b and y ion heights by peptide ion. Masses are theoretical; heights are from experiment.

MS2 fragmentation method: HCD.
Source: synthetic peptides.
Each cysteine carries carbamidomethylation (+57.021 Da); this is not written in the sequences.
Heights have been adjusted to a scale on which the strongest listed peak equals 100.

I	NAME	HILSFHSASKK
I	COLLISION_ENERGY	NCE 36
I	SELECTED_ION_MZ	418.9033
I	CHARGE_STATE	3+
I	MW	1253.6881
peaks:
m/z 147.113: 47 = y1
m/z 251.150: 100 = b2
m/z 275.208: 13 = y2
m/z 329.188: 11 = y6^2
m/z 362.240: 16 = y3
m/z 364.234: 23 = b3
m/z 368.200: 19 = b6^2
m/z 411.716: 13 = b7^2
m/z 446.238: 6 = y8^2
m/z 451.266: 20 = b4
m/z 502.780: 5 = y9^2
m/z 520.309: 47 = y5
m/z 598.335: 28 = b5
m/z 657.368: 16 = y6
m/z 804.436: 6 = y7
m/z 891.468: 12 = y8

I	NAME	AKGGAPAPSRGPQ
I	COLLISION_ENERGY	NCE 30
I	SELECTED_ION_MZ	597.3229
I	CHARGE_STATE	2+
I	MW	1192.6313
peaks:
m/z 200.139: 15 = b2
m/z 314.182: 10 = b4
m/z 385.219: 28 = b5
m/z 405.217: 4 = y8^2
m/z 524.288: 2 = b12^2
m/z 553.309: 7 = b7
m/z 561.804: 16 = y12^2
m/z 641.337: 20 = y6
m/z 712.374: 5 = y7
m/z 809.426: 100 = y8
m/z 880.464: 5 = y9
m/z 937.485: 7 = y10
m/z 994.506: 47 = y11

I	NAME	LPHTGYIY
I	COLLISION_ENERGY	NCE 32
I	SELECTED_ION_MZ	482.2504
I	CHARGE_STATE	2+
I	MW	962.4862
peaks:
m/z 182.081: 100 = y1
m/z 211.144: 2 = b2
m/z 295.165: 7 = y2
m/z 348.203: 8 = b3
m/z 449.251: 3 = b4
m/z 506.272: 6 = b5
m/z 669.336: 52 = b6
m/z 782.420: 11 = b7
m/z 850.409: 1 = y7

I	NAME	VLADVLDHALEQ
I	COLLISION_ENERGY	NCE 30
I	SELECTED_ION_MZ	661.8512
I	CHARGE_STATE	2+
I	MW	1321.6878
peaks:
m/z 147.076: 89 = y1
m/z 213.160: 100 = b2
m/z 284.197: 12 = b3
m/z 399.224: 19 = b4
m/z 467.753: 13 = b9^2
m/z 597.299: 13 = y5
m/z 712.326: 10 = y6
m/z 825.410: 10 = y7
m/z 863.462: 12 = b8
m/z 934.499: 22 = b9
m/z 1039.505: 8 = y9
m/z 1047.583: 33 = b10
m/z 1110.543: 61 = y10
m/z 1176.626: 43 = b11

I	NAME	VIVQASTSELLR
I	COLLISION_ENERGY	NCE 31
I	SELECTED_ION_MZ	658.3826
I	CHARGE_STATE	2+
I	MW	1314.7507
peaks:
m/z 175.119: 11 = y1
m/z 213.160: 74 = b2
m/z 288.203: 4 = y2
m/z 312.228: 11 = b3
m/z 401.287: 6 = y3
m/z 440.287: 3 = b4
m/z 502.772: 3 = y9^2
m/z 511.324: 3 = b5
m/z 530.330: 4 = y4
m/z 552.306: 3 = y10^2
m/z 617.362: 14 = y5
m/z 718.409: 18 = y6
m/z 805.441: 60 = y7
m/z 876.479: 100 = y8
m/z 1004.537: 64 = y9
m/z 1103.605: 60 = y10
m/z 1216.690: 1 = y11

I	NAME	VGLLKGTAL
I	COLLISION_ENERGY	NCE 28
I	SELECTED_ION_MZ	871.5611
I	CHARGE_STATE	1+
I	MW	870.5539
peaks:
m/z 270.181: 94 = b3
m/z 383.265: 46 = b4
m/z 489.303: 87 = y5
m/z 511.360: 29 = b5
m/z 568.382: 36 = b6
m/z 602.387: 22 = y6
m/z 669.429: 68 = b7
m/z 715.471: 10 = y7
m/z 740.466: 100 = b8

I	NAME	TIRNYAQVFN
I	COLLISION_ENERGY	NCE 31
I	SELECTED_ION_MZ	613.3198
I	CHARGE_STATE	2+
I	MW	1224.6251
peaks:
m/z 133.061: 53 = y1
m/z 215.139: 3 = b2
m/z 280.129: 68 = y2
m/z 324.677: 2 = b5^2
m/z 360.195: 9 = b6^2
m/z 371.240: 5 = b3
m/z 379.198: 4 = y3
m/z 424.225: 30 = b7^2
m/z 473.759: 10 = b8^2
m/z 485.283: 3 = b4
m/z 547.293: 2 = b9^2
m/z 648.346: 9 = b5
m/z 719.383: 29 = b6
m/z 847.442: 100 = b7
m/z 946.510: 95 = b8
m/z 1011.501: 4 = y8
m/z 1093.579: 24 = b9

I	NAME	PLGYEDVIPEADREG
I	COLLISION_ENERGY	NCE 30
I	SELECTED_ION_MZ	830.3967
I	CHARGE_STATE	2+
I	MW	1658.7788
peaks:
m/z 211.144: 19 = b2
m/z 268.166: 22 = b3
m/z 361.183: 12 = y3
m/z 431.229: 10 = b4
m/z 476.210: 2 = y4
m/z 547.247: 8 = y5
m/z 560.271: 13 = b5
m/z 675.298: 18 = b6
m/z 676.290: 6 = y6
m/z 728.359: 2 = b13^2
m/z 773.342: 100 = y7
m/z 774.367: 32 = b7
m/z 886.427: 31 = y8
m/z 887.451: 17 = b8
m/z 985.495: 16 = y9
m/z 1100.522: 20 = y10
m/z 1229.564: 19 = y11
m/z 1392.628: 6 = y12
m/z 1449.649: 27 = y13
m/z 1562.733: 4 = y14

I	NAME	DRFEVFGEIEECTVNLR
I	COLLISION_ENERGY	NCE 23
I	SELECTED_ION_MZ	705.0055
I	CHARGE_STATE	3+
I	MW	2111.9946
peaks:
m/z 175.119: 20 = y1
m/z 288.203: 12 = y2
m/z 381.700: 6 = y6^2
m/z 402.246: 32 = y3
m/z 426.206: 5 = b7^2
m/z 446.221: 10 = y7^2
m/z 490.727: 33 = b8^2
m/z 501.314: 23 = y4
m/z 510.743: 7 = y8^2
m/z 547.269: 27 = b9^2
m/z 548.246: 4 = b4
m/z 567.285: 17 = y9^2
m/z 602.362: 41 = y5
m/z 611.791: 19 = b10^2
m/z 647.315: 28 = b5
m/z 733.851: 6 = y12^2
m/z 762.393: 57 = y6
m/z 794.383: 28 = b6
m/z 851.405: 15 = b7
m/z 891.435: 60 = y7
m/z 969.949: 4 = b16^2
m/z 980.447: 100 = b8
m/z 1020.478: 57 = y8
m/z 1093.531: 33 = b9
m/z 1133.562: 11 = y9
m/z 1222.574: 17 = b10
m/z 1351.616: 10 = b11

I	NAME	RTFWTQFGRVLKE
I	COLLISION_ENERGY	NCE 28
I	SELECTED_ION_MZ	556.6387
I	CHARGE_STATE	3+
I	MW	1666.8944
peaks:
m/z 148.060: 68 = y1
m/z 258.156: 1 = b2
m/z 276.155: 25 = y2
m/z 296.156: 9 = b4^2
m/z 346.679: 7 = b5^2
m/z 389.239: 3 = y3
m/z 405.224: 15 = b3
m/z 410.709: 2 = b6^2
m/z 424.753: 10 = y7^2
m/z 484.243: 2 = b7^2
m/z 488.782: 7 = y8^2
m/z 539.306: 8 = y9^2
m/z 590.804: 13 = b9^2
m/z 591.304: 41 = b4
m/z 632.346: 3 = y10^2
m/z 640.338: 16 = b10^2
m/z 692.352: 21 = b5
m/z 696.880: 80 = b11^2
m/z 701.430: 38 = y6
m/z 705.880: 10 = y11^2
m/z 756.404: 2 = y12^2
m/z 760.928: 100 = b12^2
m/z 820.410: 18 = b6
m/z 848.499: 29 = y7
m/z 976.557: 9 = y8

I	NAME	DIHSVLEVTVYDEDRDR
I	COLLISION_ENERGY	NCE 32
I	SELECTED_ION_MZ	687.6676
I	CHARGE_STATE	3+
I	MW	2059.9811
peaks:
m/z 175.119: 20 = y1
m/z 223.627: 12 = y3^2
m/z 229.118: 3 = b2
m/z 281.141: 3 = y4^2
m/z 290.146: 2 = y2
m/z 345.662: 9 = y5^2
m/z 366.177: 28 = b3
m/z 446.247: 4 = y3
m/z 453.209: 9 = b4
m/z 484.707: 2 = y7^2
m/z 552.278: 3 = b5
m/z 561.274: 2 = y4
m/z 584.765: 4 = y9^2
m/z 634.299: 11 = y10^2
m/z 665.362: 4 = b6
m/z 690.317: 7 = y5
m/z 698.821: 13 = y11^2
m/z 755.363: 36 = y12^2
m/z 794.404: 3 = b7
m/z 804.897: 32 = y13^2
m/z 848.413: 100 = y14^2
m/z 893.473: 2 = b8
m/z 916.942: 16 = y15^2
m/z 968.407: 2 = y7
m/z 1168.523: 1 = y9

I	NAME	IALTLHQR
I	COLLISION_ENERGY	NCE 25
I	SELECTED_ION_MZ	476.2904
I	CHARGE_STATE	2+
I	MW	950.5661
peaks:
m/z 175.119: 11 = y1
m/z 185.128: 56 = b2
m/z 277.164: 6 = y4^2
m/z 298.213: 11 = b3
m/z 303.178: 16 = y2
m/z 327.688: 15 = y5^2
m/z 384.230: 100 = y6^2
m/z 399.260: 12 = b4
m/z 419.748: 72 = y7^2
m/z 440.236: 45 = y3
m/z 553.320: 34 = y4
m/z 649.403: 5 = b6
m/z 654.368: 81 = y5
m/z 767.452: 76 = y6
m/z 777.462: 1 = b7
m/z 838.489: 29 = y7